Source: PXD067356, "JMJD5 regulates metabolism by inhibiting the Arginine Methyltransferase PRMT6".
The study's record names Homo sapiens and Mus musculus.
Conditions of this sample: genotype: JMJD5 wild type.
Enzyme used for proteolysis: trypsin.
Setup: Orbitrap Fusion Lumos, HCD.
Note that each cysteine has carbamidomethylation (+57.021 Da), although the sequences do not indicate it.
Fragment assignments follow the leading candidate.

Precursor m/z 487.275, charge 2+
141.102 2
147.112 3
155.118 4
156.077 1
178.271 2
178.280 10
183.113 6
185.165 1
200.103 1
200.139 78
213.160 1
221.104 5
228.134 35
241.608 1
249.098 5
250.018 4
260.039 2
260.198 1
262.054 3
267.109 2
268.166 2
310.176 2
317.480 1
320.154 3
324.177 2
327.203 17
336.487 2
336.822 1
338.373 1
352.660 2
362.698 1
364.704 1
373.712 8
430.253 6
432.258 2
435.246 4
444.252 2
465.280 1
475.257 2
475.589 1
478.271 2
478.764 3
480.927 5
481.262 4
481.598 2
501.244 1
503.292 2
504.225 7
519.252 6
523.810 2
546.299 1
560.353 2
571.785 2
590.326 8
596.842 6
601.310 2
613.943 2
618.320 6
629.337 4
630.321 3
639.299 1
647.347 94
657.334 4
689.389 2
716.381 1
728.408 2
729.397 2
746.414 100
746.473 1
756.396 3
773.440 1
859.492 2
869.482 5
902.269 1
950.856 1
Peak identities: y1 +K (147.112), y3 +RE (432.258), y4 +A (503.292), y5 +S (590.326), y6 +G (647.347), y6++ (324.177), y7 +V (746.414), y7++ (373.712), y8 +L (859.492), y8++ (430.253), b2 +NL (228.134), b3 +V (327.203), y6-H2O (629.337), y6-NH3 (630.321), y7-H2O (728.408), y7-H2O++ (364.704), b3-NH3 (310.176), a2 (200.139), prec-H2O++ (478.271), prec-NH3++ (478.764), internal-LV-CO (185.165), internal-LV (213.160)
Candidates, best first:
1. NLVGSAREK | 99%
Modified residues: none | Elemental formula: C40H72N14O14 | Theoretical neutral mass: 972.5352 Da | Share of listed intensity explained: 72% | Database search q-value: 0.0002 | Residues whose order the peaks leave open: R7-E8